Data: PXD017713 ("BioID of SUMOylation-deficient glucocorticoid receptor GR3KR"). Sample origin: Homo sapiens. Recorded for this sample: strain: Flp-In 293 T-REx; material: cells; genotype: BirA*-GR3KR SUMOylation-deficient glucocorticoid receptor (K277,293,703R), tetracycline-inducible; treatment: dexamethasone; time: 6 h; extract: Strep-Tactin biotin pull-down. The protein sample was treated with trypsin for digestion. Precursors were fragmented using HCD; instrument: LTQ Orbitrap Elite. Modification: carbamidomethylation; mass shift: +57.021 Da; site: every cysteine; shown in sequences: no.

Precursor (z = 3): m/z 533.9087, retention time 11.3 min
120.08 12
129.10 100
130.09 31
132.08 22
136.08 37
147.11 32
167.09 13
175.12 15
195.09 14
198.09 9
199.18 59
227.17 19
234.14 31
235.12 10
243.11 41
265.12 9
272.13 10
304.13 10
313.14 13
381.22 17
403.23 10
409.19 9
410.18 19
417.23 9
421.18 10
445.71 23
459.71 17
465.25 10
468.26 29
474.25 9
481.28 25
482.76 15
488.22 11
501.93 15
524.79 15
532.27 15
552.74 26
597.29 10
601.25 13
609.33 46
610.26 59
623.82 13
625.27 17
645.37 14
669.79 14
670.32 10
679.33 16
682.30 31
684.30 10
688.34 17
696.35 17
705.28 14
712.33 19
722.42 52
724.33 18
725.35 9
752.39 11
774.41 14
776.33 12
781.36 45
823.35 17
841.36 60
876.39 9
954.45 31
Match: DRHESVGHGEDFSK 99%
Modified residues: none; Precursor mass error: -1.9 ppm; Intensity explained: 39%; Protein match: Mediator of RNA polymerase II transcription subunit 1 (MED1, Q15648); Protein positions: 584-597; Organism: Homo sapiens; Neutral mass: 1598.704 Da; Residues the ladder does not order: D1-R2, E4-S5
Peak annotations:
  129.10 y(1)-H2O
  610.26 b(11)²⁺
  781.36 b(7)
  147.11 y(1)
  234.14 y(2)
  130.09 y(1)-NH3
  682.30 y(6)
  552.74 b(10)²⁺
  410.18 y(7)²⁺
  724.33 b(6)
  459.71 b(8)²⁺
  625.27 b(5)
  381.22 y(3)
  601.25 b(11)-H2O²⁺
  313.14 b(5)²⁺
  120.08 immonium F
  488.22 b(9)²⁺
  272.13 b(2)
  304.13 b(5)-H2O²⁺
  876.39 y(8)
  409.19 b(3)